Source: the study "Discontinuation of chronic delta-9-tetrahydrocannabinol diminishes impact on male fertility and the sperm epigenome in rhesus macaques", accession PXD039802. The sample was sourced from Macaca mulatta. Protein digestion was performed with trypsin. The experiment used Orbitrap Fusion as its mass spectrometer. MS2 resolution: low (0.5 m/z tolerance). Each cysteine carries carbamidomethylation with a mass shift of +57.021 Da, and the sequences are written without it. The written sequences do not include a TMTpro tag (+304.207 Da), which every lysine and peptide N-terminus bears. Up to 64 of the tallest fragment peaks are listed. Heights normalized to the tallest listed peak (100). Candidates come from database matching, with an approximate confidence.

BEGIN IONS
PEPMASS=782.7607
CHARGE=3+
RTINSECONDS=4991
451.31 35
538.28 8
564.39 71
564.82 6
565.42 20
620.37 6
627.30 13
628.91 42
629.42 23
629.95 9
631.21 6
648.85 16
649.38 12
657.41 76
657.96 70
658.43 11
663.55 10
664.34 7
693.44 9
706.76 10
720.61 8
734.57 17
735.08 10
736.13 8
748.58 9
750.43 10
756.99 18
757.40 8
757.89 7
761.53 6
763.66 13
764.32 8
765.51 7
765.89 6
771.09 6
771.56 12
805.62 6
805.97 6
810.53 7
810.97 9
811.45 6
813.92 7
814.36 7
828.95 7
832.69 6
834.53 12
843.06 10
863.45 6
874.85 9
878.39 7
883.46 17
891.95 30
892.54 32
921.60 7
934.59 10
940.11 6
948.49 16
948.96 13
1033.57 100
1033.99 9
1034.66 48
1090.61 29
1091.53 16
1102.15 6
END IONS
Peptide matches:
1) DVNDWVGPPNNNGVIK: very high
Mods: only the fixed ones | Formula: C92[13C]14H166N24[15N]4O31 | Theoretical neutral mass: 2345.2625 Da | Precursor error: -0.9 ppm | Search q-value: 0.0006 | Residues the ladder does not order: D1-W5, P8-N11
Assignments:
ion	m/z
y1	451.31
y2	564.39
y3	663.55
y4	720.61
y5	834.53
y9++	628.91
y10++	657.41
b5	934.59
b6	1033.57
b7	1090.61
b11++	756.99
b12++	813.92
b14++	891.95
b15++	948.96
b7 isotope	1091.53